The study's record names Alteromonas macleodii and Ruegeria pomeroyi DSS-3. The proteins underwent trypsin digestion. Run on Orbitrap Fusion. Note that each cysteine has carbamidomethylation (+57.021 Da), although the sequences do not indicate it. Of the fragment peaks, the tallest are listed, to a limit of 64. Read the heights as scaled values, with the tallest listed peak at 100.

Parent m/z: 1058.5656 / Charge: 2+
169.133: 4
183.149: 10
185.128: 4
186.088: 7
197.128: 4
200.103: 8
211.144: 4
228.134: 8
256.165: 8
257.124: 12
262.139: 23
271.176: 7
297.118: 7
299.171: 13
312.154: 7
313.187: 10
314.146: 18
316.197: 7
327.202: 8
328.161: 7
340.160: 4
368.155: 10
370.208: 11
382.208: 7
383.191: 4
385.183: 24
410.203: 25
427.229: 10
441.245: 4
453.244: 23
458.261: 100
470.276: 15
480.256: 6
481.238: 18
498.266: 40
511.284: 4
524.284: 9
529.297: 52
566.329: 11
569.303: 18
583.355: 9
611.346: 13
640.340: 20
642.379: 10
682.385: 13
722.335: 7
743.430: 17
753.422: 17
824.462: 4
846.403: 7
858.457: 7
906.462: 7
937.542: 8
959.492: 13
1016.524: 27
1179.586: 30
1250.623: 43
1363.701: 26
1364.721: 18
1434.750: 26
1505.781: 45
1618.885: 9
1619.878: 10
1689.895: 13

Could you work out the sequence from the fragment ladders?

For precursor m/z 1058.5656 and charge 2+: neutral mass 2115.117 Da.

Take water plus a proton (19.018) as the start and read the y series from the C-terminus:
y2 262.139: +243.121 = a gap that could be D + K, or R + S
y4 458.261: +196.122 = a gap that could be P + V
y5 529.297: +71.036 = A
y6 642.379: +113.082 = L/I
y7 743.430: +101.051 = T
y8 858.457: +115.027 = D
y9 959.492: +101.035 = T
y10 1016.524: +57.032 = G
y11 1179.586: +163.062 = Y
y12 1250.623: +71.037 = A
y13 1363.701: +113.078 = L/I
y14 1434.750: +71.049 = A
y15 1505.781: +71.031 = A
y17 1689.895: +184.114 = a gap that could be A + L/I
From the end of the y ladder to the whole peptide (MH+): 426.23 = residues not identified by this step

b series read N-terminus first; origin at a proton (1.007):
b(n) 228.134: +227.127 = a gap that could be A + R, or L/I + N, or Q + V
b(n) 299.171: +71.037 = A
b(n) 427.229: +128.058 = Q
b(n) 498.266: +71.037 = A
b(n) 611.346: +113.080 = L/I
b(n) 682.385: +71.039 = A
b(n) 753.422: +71.037 = A
b(n) 937.542: +184.120 = a gap that could be A + L/I

These steps get as far as (227.127 Da)AQALAALAYGTDTLA(196.122 Da)(243.121 Da), leaving the gaps open. Any L could be I.

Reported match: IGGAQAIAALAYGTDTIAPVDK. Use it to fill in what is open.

227.127: IGG, 227.127 by calculation
196.122: PV, 196.121 by calculation
243.121: DK, 243.122 by calculation
The whole peptide comes to 2115.121 Da, against 2115.117 measured.

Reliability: firm, 99%
Fragment assignments: {"y2 +DK": 262.139, "y4 +PV": 458.261, "y5 +A": 529.297, "y6 +I": 642.379, "y7 +T": 743.430, "y8 +D": 858.457, "y9 +T": 959.492, "y10 +G": 1016.524, "y11 +Y": 1179.586, "y12 +A": 1250.623, "y13 +L": 1363.701, "y14 +A": 1434.750, "y15 +A": 1505.781, "y17 +AI": 1689.895, "b3 +IGG": 228.134, "b4 +A": 299.171, "b5 +Q": 427.229, "b6 +A": 498.266, "b7 +I": 611.346, "b8 +A": 682.385, "b9 +A": 753.422, "b11 +LA": 937.542, "y5-18": 511.284, "b5-17": 410.203, "b6-18": 480.256, "b6-17": 481.238, "a4": 271.176, "a7": 583.355, "internal PV-28": 169.133, "internal AI": 185.128, "internal GGA": 186.088, "internal PV": 197.128, "internal AQ": 200.103, "internal AIA": 256.165, "internal GAQ": 257.124, "internal PVD": 312.154, "internal QAI": 313.187, "internal GGAQ": 314.146, "internal AIAA": 327.202, "internal GAQA": 328.161, "internal APVD": 383.191}